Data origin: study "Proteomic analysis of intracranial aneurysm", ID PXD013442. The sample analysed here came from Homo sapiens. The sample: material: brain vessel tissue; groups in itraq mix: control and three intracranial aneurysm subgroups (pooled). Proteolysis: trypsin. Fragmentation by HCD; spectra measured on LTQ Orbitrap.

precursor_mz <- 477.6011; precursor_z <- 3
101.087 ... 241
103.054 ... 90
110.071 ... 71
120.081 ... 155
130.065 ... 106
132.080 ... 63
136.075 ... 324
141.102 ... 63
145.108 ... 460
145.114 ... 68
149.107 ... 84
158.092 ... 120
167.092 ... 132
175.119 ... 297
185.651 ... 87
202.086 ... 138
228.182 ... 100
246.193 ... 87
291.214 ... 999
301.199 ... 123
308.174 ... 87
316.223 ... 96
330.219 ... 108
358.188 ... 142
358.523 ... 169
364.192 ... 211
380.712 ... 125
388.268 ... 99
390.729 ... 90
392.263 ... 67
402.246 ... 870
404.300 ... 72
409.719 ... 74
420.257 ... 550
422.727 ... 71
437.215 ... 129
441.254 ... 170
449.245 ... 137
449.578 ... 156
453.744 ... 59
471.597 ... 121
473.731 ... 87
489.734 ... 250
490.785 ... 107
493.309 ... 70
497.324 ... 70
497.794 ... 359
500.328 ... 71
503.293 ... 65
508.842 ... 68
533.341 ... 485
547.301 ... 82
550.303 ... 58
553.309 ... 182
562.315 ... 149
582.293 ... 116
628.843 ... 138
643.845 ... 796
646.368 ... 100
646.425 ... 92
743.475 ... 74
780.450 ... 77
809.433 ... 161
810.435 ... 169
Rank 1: [iTRAQ4plex]-YELTGK[iTRAQ4plex]FER
Match confidence: confident
Mods: an iTRAQ 4-plex tag on the N-terminus and an iTRAQ 4-plex tag on K6
Mass error: +0.4 ppm
Explained intensity: 27%
Cleavages seen: 6 of 8
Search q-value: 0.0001
Observed mass: 1429.781 Da
Identified fragments:
101.087 ... 241 unknown
103.054 ... 90 unknown
110.071 ... 71 unknown
120.081 ... 155 imm(F)
130.065 ... 106 unknown
132.080 ... 63 unknown
136.075 ... 324 imm(Y)
141.102 ... 63 unknown
145.108 ... 460 intact tag
145.114 ... 68 unknown
149.107 ... 84 unknown
158.092 ... 120 y1-17
167.092 ... 132 unknown
175.119 ... 297 y1
185.651 ... 87 unknown
202.086 ... 138 unknown
228.182 ... 100 unknown
246.193 ... 87 unknown
291.214 ... 999 unknown
301.199 ... 123 unknown
308.174 ... 87 b1
316.223 ... 96 unknown
330.219 ... 108 unknown
358.188 ... 142 unknown
358.523 ... 169 unknown
364.192 ... 211 unknown
380.712 ... 125 unknown
388.268 ... 99 unknown
390.729 ... 90 y5^2
392.263 ... 67 unknown
402.246 ... 870 unknown
404.300 ... 72 unknown
409.719 ... 74 unknown
420.257 ... 550 unknown
422.727 ... 71 unknown
437.215 ... 129 b2
441.254 ... 170 y6^2
449.245 ... 137 unknown
449.578 ... 156 unknown
453.744 ... 59 unknown
471.597 ... 121 precursor-18^3
473.731 ... 87 unknown
489.734 ... 250 unknown
490.785 ... 107 b6^2
493.309 ... 70 unknown
497.324 ... 70 unknown
497.794 ... 359 y7^2
500.328 ... 71 unknown
503.293 ... 65 unknown
508.842 ... 68 unknown
533.341 ... 485 unknown
547.301 ... 82 unknown
550.303 ... 58 b3
553.309 ... 182 y8-18^2
562.315 ... 149 y8^2
582.293 ... 116 unknown
628.843 ... 138 b8^2
643.845 ... 796 unknown
646.368 ... 100 unknown
646.425 ... 92 unknown
743.475 ... 74 unknown
780.450 ... 77 y5
809.433 ... 161 unknown
810.435 ... 169 unknown